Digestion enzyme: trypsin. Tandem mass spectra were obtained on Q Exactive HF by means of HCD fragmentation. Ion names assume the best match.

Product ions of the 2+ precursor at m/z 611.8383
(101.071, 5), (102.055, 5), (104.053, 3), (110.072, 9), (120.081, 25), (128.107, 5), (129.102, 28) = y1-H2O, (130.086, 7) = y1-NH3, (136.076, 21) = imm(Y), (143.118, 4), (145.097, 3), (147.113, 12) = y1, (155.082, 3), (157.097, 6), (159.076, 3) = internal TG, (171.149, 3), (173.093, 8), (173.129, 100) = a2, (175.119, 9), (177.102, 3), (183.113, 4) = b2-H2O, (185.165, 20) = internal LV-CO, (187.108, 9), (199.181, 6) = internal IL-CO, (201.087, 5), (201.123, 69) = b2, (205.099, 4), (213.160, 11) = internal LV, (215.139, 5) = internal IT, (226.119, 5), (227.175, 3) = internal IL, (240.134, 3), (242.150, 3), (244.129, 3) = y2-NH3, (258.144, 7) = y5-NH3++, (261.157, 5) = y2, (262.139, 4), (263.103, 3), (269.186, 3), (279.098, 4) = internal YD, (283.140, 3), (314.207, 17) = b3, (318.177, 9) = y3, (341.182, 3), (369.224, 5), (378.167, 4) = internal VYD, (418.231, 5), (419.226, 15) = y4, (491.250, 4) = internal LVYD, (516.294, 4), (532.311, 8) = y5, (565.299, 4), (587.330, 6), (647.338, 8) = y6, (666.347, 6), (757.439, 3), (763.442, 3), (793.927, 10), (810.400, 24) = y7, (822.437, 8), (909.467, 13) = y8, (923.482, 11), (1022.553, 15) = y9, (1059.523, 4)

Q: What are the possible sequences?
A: SILVYDITGNK (secure)

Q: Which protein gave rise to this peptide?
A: MIP01420p (yellow-g-RA, D0IQ95), residues 222 to 232 (not unique: other genes encoding it, 1).

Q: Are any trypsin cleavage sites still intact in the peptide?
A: No.

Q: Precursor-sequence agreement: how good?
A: The m/z calculates to 611.8375, so the error is +1.3 ppm.

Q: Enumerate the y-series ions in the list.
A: y1, y2, y3, y4, y5, y6, y7, y8 and y9.